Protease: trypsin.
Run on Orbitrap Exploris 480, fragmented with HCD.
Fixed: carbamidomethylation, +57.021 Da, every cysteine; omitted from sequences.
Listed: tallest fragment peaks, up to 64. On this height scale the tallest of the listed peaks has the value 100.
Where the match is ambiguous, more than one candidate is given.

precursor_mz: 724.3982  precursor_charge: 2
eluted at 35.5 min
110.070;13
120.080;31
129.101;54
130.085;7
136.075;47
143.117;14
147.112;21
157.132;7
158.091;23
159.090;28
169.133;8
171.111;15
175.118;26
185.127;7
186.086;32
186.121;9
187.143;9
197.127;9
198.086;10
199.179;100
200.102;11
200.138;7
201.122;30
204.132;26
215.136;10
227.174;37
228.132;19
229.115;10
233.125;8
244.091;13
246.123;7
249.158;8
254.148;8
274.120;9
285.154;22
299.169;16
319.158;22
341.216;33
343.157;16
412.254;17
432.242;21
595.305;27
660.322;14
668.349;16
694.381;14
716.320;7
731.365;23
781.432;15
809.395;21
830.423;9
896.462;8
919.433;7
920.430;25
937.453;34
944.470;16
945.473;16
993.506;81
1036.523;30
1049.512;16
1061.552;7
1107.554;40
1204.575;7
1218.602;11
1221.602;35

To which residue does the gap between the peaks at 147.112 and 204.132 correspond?
Here the gap is 57.020, a match for glycine (G) with its residue mass of 57.021.

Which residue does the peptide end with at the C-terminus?
K, lysine.

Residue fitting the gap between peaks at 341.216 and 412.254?
Gap 71.038: alanine (A), residue mass 71.037.

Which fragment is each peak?
y1 +K (147.11) | y2 +G (204.13) | y3 +D (319.16) | y4 +L (432.24) | y5 +Y (595.31) | y7 +DV (809.40) | y8 +Q (937.45) | y9 +V (1036.52) | y10 +A (1107.55) | y11 +N (1221.60) | b2 +LI (227.17) | b3 +N (341.22) | b4 +A (412.25) | y1-H2O (129.10) | y1-NH3 (130.09) | y2-H2O (186.12) | y8-NH3 (920.43) | y11-NH3 (1204.58) | a2 (199.18) | int. AV-CO (143.12) | int. NA-CO (158.09) | int. AV (171.11) | int. NA (186.09) | int. IN-CO (200.14) | int. LD-CO (201.12) | int. IN (228.13) | int. LD (229.12) | int. QD (244.09) | int. NAV (285.15) | int. INA (299.17) | int. VQD (343.16) | imm. Y (136.08)

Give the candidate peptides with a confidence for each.
LINAVQDVYLDGK
Estimated confidence: 0.90

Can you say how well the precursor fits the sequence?
m/z (calc) = 724.3932; error = +6.9 ppm.

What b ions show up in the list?
b2, b3 and b4.